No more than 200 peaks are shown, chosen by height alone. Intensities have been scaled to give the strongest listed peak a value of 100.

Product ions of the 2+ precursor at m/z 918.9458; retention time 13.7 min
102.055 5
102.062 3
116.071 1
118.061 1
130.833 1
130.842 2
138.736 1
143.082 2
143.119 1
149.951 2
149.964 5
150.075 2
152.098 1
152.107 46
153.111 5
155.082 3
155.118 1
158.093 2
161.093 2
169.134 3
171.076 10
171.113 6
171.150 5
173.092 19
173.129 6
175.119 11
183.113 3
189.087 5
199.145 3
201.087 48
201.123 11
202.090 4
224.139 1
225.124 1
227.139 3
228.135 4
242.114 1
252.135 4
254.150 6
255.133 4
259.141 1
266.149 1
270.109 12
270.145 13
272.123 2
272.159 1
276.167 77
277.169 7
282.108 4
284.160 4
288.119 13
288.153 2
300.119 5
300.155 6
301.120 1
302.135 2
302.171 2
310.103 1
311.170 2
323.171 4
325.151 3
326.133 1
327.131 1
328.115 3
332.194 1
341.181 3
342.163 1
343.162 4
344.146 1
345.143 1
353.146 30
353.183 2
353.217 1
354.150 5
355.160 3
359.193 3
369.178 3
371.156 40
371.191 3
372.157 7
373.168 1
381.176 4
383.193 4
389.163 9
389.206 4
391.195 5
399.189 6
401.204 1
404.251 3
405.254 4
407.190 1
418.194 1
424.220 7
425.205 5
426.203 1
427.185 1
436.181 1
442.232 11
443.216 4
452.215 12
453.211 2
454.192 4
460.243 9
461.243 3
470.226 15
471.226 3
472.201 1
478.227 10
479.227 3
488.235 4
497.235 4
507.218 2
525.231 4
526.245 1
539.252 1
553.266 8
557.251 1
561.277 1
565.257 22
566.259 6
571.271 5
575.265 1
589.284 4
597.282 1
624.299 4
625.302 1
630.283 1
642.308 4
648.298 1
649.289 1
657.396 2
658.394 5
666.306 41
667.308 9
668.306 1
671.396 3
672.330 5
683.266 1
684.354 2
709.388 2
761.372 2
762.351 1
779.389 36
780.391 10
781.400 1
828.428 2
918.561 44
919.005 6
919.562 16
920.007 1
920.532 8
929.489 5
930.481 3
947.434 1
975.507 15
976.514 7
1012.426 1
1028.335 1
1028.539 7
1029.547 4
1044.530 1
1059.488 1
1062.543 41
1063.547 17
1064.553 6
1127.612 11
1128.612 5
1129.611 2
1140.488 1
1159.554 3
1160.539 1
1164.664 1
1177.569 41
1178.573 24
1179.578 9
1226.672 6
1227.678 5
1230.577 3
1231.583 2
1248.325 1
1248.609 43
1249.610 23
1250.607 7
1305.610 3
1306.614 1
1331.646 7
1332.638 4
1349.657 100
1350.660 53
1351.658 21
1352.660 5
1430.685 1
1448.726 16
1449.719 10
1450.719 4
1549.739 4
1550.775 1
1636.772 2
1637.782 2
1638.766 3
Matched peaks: 175.119 (y1+), 276.167 (y2+), 391.195 (y3+), 478.227 (y4+), 565.257 (y5+), 666.306 (y6+), 779.389 (y7+), 975.507 (y8+), 1062.543 (y9+), 1177.569 (y10+), 1248.609 (y11+), 1349.657 (y12+), 1448.726 (y13+), 201.087 (b2+), 288.119 (b3+), 389.163 (b4+), 488.235 (b5+), 589.284 (b6+), 158.093 (y1-NH3+), 259.141 (y2-NH3+), 648.298 (y6-H2O+), 761.372 (y7-H2O+), 1044.530 (y9-H2O+), 1159.554 (y10-H2O+), 1160.539 (y10-NH3+), 1331.646 (y12-H2O+), 270.109 (b3-H2O+), 371.156 (b4-H2O+), 470.226 (b5-H2O+), 571.271 (b6-H2O+), 642.308 (b7-H2O+), 173.092 (a2+), 460.243 (a5+), 161.093 (int ST-CO), 171.076 (int ST-H2O), 173.129 (int TV-CO), 183.113 (int TV-H2O), 189.087 (int ST), 201.123 (int TV), 254.150 (int VTA-H2O), 266.149 (int SK(cr)-H2O), 270.145 (int STV-H2O), 272.159 (int VTA), 284.160 (int SK(cr)), 288.153 (int STV), 302.171 (int TVT), 381.176 (int DSK(cr)-H2O), 389.206 (int STVT), 399.189 (int DSK(cr)), 102.055 (imm(E)), 202.090 (b2+ isotope), 277.169 (y2+ isotope), 372.157 (b4-H2O+ isotope), 461.243 (a5+ isotope), 471.226 (b5-H2O+ isotope), 479.227 (y4+ isotope), 566.259 (y5+ isotope), 667.308 (y6+ isotope), 668.306 (y6+ 2nd isotope), 780.391 (y7+ isotope), 781.400 (y7+ 2nd isotope), 976.514 (y8+ isotope), 1063.547 (y9+ isotope), 1064.553 (y9+ 2nd isotope), 1178.573 (y10+ isotope), 1179.578 (y10+ 2nd isotope), 1249.610 (y11+ isotope), 1250.607 (y11+ 2nd isotope), 1332.638 (y12-H2O+ isotope), 1350.660 (y12+ isotope), 1351.658 (y12+ 2nd isotope), 1352.660 (y12+ 3rd isotope), 1449.719 (y13+ isotope), 1450.719 (y13+ 2nd isotope)
Best hit: AESTVTADSK(cr)LTSSDTR
How sure: confident
Could also be: none
PTMs: crotonylation on K10; Elemental formula: C74H125N21O33; Calculated mass: 1835.8749 Da; Precursor error: +1.2 ppm; Explained intensity: 67%; Bond coverage: 15 of 16; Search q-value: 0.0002; Taxon: Escherichia coli; Measured neutral mass: 1835.877 Da

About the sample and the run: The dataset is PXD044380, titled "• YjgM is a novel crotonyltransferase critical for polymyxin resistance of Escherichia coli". In terms of species, the sample is from Escherichia coli. The sample: material: whole-cell protein; genotype: wild type; extract: crotonyl-lysine peptide enrichment. Protease used: trypsin. Run on Q Exactive, fragmented with HCD.